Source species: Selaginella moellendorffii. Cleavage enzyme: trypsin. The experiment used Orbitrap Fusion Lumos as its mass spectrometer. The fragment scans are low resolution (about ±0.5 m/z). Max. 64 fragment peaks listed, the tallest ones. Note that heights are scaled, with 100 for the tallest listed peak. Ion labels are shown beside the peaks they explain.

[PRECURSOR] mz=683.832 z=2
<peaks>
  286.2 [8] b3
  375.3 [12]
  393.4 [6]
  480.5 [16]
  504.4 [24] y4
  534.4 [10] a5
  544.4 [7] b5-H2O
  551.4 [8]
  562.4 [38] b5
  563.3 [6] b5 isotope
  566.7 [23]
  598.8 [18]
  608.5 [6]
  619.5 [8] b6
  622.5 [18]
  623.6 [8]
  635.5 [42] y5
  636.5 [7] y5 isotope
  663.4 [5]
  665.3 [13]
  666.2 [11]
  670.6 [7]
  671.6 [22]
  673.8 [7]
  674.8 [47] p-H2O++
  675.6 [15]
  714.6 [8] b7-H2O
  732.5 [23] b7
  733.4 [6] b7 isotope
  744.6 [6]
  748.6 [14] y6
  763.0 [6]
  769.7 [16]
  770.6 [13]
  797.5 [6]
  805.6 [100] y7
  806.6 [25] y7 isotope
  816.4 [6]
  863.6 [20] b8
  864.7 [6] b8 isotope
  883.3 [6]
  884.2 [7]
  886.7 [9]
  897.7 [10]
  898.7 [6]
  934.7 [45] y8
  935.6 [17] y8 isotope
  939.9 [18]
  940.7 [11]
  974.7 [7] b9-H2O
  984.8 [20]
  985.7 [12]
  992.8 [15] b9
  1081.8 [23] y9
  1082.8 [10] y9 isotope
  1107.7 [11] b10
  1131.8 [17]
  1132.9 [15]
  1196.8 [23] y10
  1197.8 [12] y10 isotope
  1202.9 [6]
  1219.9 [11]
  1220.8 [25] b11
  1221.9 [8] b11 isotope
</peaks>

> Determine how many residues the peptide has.
Length: 12 residues.

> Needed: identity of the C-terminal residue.
Lysine, symbol K.

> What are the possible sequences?
GLDFEGLMEDLK - high

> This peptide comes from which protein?
Aspartate aminotransferase (SELMODRAFT_83150, D8R1D2), residues 173 to 184 (shared; other genes: 1).

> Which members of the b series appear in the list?
b3, b5, b6, b7, b8, b9, b10 and b11.

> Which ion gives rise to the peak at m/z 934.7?
The peak at m/z 934.7 is y8: the last 8 residues (EGLMEDLK), charge 1+.

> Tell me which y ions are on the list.
y4, y5, y6, y7, y8, y9 and y10.